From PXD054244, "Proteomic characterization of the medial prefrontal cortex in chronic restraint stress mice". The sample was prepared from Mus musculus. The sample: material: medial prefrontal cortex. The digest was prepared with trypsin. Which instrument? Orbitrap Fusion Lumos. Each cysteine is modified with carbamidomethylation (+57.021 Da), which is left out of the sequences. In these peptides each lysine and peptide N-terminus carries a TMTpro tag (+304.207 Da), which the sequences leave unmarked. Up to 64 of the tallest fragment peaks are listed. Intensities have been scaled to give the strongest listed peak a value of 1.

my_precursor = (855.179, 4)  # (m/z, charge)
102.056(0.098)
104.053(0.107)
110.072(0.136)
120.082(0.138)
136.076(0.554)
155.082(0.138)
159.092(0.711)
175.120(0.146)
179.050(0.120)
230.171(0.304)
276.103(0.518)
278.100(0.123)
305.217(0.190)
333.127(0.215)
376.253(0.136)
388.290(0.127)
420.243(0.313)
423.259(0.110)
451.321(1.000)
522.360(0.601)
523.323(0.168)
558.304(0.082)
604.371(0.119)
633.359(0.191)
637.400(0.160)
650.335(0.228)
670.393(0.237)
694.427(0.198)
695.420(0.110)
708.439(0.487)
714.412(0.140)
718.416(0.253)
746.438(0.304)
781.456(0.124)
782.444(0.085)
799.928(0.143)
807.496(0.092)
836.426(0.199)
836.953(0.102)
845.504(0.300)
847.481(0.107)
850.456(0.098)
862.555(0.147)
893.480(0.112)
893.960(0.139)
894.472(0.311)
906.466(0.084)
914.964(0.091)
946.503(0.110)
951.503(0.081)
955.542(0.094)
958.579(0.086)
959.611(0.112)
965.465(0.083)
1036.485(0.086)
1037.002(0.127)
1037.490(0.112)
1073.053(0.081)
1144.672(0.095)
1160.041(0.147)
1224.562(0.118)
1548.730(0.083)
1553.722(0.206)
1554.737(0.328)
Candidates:
* TEDWENSKTEEDMDEYVWAK (strong, 90%)
Theoretical neutral mass: 3416.6540 Da
Backbone bonds with an ion: 13 of 19
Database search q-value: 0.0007
Source protein: Small ribosomal subunit protein mS35 (Mrps35, Q8BJZ4)
Position in protein: 233-252
Order not fixed by the main ion series: T1-D3, N6-K8, E11-D12, M13-D14
Marked peaks: immonium E at 102.056, immonium M at 104.053, immonium Y at 136.076, immonium W at 159.092, intact tag at 305.217, y1 at 451.321, y2 at 522.360, b3 at 650.335, y3 at 708.439, b8^2+ at 799.928, y4 at 807.496, b4 at 836.426, b9^2+ at 850.456, b10-NH3^2+ at 906.466, b10^2+ at 914.964, b5 at 965.465, b12^2+ at 1037.002, b14^2+ at 1160.041, b15^2+ at 1224.562